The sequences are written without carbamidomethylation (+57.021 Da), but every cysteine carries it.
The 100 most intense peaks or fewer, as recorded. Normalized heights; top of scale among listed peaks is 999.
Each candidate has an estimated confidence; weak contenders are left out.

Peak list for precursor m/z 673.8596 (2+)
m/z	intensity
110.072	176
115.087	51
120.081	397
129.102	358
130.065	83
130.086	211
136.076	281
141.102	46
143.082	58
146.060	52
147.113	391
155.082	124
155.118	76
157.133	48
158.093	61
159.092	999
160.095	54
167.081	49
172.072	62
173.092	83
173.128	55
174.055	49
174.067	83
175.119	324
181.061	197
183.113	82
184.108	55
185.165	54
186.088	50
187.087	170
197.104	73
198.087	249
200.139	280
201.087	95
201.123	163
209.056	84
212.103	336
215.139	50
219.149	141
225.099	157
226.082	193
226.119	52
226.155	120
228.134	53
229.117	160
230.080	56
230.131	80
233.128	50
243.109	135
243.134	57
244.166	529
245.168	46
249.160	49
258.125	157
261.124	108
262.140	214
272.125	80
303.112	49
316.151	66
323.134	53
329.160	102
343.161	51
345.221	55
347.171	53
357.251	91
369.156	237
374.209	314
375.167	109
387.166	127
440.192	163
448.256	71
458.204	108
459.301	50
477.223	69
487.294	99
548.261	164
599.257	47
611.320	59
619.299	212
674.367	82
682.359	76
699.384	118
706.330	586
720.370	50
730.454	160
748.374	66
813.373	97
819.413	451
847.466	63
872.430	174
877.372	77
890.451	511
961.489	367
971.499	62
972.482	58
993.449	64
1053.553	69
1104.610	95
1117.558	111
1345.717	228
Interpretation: QNPNYPYLLPK 0.99
Monoisotopic mass: 1345.7030 Da | Precursor mass error: +1.2 ppm | Bonds covered: 5 of 10 | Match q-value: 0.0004 | Precursor neutral mass: 1345.705 Da
Annotation: y2 at 244.17, y1 at 147.11, y1-H2O at 129.10, immonium Y at 136.08, y1-NH3 at 130.09, b2-NH3 at 226.08, y6 at 730.45, b2-H2O at 225.10, b2 at 243.11, y2-H2O at 226.16, y9 at 1104.61, y3 at 357.25, b3-NH3 at 323.13, b5-H2O at 599.26, y2 13C at 245.17

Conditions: The study covers Spodoptera frugiperda and Trichoplusia ni. Sample details: strain: Sf21; material: cells; extract: tryptic peptides, high pH reversed-phase prefractionated; method: MaxQuant Andromeda peak list, HCD FTMS. The enzyme used for digestion was trypsin. Peaks come from MaxQuant's processed lists, in which most multiply charged fragments are given as 1+.